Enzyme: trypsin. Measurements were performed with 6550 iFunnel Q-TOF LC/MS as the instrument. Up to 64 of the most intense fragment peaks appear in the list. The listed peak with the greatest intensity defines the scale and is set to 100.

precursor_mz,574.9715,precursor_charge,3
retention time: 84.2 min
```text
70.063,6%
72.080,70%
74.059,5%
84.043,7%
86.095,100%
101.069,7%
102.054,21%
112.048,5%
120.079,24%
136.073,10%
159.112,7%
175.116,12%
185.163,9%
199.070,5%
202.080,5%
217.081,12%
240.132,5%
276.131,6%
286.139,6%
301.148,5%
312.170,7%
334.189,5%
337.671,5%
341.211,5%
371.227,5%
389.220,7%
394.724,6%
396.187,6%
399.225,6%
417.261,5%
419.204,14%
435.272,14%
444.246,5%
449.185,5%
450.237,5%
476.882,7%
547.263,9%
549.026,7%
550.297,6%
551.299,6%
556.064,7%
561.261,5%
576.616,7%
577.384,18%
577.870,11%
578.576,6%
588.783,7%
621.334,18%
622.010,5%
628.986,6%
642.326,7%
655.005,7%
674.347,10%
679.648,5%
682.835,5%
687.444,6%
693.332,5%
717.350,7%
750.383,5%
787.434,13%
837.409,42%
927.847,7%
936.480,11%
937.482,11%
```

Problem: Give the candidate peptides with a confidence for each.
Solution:
  IGDLFQLVSEADFIR - 99%

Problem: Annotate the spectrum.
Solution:
mz,ion
72.080,immonium V
84.043,immonium E-H2O
86.095,immonium L/I
102.054,immonium E
120.079,immonium F
175.116,y1
199.070,int. SE-H2O
217.081,int. SE
286.139,b3
371.227,a4
389.220,int. LFQ
399.225,b4
417.261,y3-H2O
419.204,y7^2
435.272,y3
550.297,y4
621.334,y5
674.347,b6
750.383,y6
787.434,b7
837.409,y7
936.480,y8
937.482,y8+i

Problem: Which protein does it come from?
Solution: endopeptidase La (HU747_13090, A0ABR6V7M0), residues 503 to 517; number of other genes with the same peptide: 1.

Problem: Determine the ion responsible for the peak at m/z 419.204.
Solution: Identity of m/z 419.204: y7^2 - the last 7 residues (SEADFIR), charge 2+.